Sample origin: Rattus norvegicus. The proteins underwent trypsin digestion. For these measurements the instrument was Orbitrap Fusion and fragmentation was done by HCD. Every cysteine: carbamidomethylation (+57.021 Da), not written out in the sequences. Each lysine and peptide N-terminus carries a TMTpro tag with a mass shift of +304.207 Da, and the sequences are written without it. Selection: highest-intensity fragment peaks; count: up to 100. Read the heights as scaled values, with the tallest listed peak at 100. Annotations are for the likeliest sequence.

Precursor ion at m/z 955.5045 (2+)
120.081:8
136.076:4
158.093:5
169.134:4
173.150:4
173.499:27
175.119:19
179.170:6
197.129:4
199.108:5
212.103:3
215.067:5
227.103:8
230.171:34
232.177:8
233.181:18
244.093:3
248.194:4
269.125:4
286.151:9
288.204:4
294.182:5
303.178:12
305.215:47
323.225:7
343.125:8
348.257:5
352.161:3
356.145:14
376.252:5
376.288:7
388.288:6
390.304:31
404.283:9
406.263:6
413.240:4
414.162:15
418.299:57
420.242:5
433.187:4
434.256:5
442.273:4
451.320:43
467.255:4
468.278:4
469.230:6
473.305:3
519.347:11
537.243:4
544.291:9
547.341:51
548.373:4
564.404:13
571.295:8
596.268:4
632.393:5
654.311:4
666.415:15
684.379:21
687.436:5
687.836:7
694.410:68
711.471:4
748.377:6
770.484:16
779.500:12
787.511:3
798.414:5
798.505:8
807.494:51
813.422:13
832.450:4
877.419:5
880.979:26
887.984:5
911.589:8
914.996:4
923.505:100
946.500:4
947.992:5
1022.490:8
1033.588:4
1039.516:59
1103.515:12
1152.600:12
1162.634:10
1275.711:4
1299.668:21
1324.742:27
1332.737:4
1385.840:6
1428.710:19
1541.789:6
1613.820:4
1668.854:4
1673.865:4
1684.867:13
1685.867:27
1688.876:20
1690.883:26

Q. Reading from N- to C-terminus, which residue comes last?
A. Residue: arginine (R).

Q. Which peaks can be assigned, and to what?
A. 175.119 [y1], 303.178 [y2], 748.377 [y6], 877.419 [y7], 1103.515 [y9], 418.299 [b1], 547.341 [b2], 694.410 [b3], 807.494 [b4], 1033.588 [b6], 1162.634 [b7], 1275.711 [b8], 1332.737 [b9], 158.093 [y1-NH3], 286.151 [y2-NH3], 433.187 [y3-NH3], 571.295 [y5-CH4SO], 684.379 [y6-CH4SO], 813.422 [y7-CH4SO], 1039.516 [y9-CH4SO], 1152.600 [y10-CH4SO], 1299.668 [y11-CH4SO], 1428.710 [y12-CH4SO], 390.304 [a1], 519.347 [a2], 666.415 [a3], 779.500 [a4], 923.505 [prec-CH4SO^2], 946.500 [prec-H2O^2], 356.145 [internal-PEE], 469.230 [internal-LPEE], 654.311 [internal-PEEIGQ], 120.081 [F immonium], 305.215 [tag ion]

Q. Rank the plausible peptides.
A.
  LEFLPEEIGQM[Oxidation]QR | secure

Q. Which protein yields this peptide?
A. Leucine-rich repeat-containing protein 7 (Lrrc7, P70587), residues 357 to 369 (other genes whose proteins hold it: 4).

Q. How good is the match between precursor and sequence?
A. The deviation from the calculated m/z of 955.5043 is +0.2 ppm.